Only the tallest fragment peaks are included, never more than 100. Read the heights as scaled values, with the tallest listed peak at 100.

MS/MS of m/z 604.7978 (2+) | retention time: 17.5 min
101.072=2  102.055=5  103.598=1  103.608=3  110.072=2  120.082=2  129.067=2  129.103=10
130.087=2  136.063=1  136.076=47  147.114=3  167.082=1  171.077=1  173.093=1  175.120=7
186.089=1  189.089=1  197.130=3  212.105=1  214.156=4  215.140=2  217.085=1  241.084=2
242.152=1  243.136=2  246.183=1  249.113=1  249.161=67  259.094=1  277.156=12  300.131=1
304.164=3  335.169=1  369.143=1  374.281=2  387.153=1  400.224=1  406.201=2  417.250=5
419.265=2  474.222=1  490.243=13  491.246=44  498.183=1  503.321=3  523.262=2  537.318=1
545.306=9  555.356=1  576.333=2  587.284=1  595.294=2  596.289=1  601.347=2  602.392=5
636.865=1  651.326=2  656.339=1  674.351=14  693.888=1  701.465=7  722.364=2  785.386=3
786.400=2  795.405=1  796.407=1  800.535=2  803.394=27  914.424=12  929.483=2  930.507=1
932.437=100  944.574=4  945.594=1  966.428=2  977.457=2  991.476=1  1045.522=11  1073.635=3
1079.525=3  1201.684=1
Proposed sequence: YIEEEQLER
Confidence: 99%
Calculated monoisotopic mass: 1207.5721 Da
Error: +7.4 ppm
Matched intensity: 68%
Cleavages seen: 8 of 8
Measured neutral mass: 1207.581 Da
Residues whose order the peaks leave open: none
Identified fragments: 175.120 [y1]; 304.164 [y2]; 417.250 [y3]; 545.306 [y4]; 674.351 [y5]; 803.394 [y6]; 932.437 [y7]; 1045.522 [y8]; 523.262 [y8^2]; 277.156 [b2]; 406.201 [b3]; 400.224 [y3-NH3]; 656.339 [y5-H2O]; 785.386 [y6-H2O]; 914.424 [y7-H2O]; 249.161 [a2]; 596.289 [parent-NH3^2]; 214.156 [QL-CO internal]; 215.140 [IE-CO internal]; 241.084 [EE-H2O internal]; 242.152 [QL internal]; 243.136 [IE internal]; 259.094 [EE internal]; 369.143 [EEQ-H2O internal]; 387.153 [EEQ internal]; 101.072 [Q immonium]; 102.055 [E immonium]; 136.076 [Y immonium]

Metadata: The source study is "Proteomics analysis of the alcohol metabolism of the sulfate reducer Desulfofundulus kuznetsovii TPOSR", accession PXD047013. Species sampled: Desulfofundulus sp. TPOSR. The sample: strain: TPOSR (DSM 110707); genome: GCF_011393055.1; material: cells; treatment: methanol (20 mM) as electron donor; time: mid-exponential phase. Enzymatic digestion was performed using trypsin. Fragmentation: HCD; instrument: Orbitrap Exploris 480.